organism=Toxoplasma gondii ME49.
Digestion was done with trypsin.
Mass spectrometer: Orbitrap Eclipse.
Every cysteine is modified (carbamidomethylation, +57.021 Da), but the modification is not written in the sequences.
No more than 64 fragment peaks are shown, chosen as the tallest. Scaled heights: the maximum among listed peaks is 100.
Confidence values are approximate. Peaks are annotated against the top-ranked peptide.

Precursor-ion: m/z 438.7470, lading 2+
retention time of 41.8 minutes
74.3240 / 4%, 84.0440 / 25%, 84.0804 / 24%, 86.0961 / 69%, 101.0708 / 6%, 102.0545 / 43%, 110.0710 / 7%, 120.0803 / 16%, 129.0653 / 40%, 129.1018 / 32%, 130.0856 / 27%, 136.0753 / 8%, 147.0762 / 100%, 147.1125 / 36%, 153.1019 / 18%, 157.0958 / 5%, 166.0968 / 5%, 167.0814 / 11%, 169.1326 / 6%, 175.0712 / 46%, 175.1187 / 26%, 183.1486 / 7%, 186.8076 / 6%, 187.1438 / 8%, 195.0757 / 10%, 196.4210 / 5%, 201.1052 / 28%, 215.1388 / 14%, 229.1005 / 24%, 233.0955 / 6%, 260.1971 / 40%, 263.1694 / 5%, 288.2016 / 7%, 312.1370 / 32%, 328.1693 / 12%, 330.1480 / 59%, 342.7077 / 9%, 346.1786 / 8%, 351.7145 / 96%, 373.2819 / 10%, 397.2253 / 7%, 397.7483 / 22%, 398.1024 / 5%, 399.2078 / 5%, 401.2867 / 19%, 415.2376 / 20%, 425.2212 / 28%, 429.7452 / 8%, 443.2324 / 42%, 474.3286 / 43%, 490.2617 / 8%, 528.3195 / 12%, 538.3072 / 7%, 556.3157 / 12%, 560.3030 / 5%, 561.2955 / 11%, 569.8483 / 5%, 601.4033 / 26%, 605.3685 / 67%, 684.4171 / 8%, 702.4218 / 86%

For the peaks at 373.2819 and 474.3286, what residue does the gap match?
Spacing 101.0467 -> threonine (T), residue mass 101.0477.

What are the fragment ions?
- 147.1125: y_1 +K
- 260.1971: y_2 +L
- 373.2819: y_3 +I
- 474.3286: y_4 +T
- 605.3685: y_5 +M
- 702.4218: y_6 +P
- 351.7145: y_6++
- 175.0712: b_2 +SS
- 129.1018: y_1-H2O
- 130.0856: y_1-NH3
- 684.4171: y_6-H2O
- 342.7077: y_6-H2O++
- 147.0762: a_2
- 429.7452: precursor-H2O++
- 187.1438: int(TI-CO)
- 201.1052: int(PM-CO)
- 215.1388: int(TI)
- 229.1005: int(PM)
- 233.0955: int(MT)
- 312.1370: int(PMT-H2O)
- 328.1693: int(MTI-H2O)
- 330.1480: int(PMT)
- 346.1786: int(MTI)
- 443.2324: int(PMTI)
- 556.3157: int(PMTIL)
- 84.0804: imm. K-NH3
- 86.0961: imm. L/I

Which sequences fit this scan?
SSPMTILK
Est. probability: 99%
Other possibilities: n/a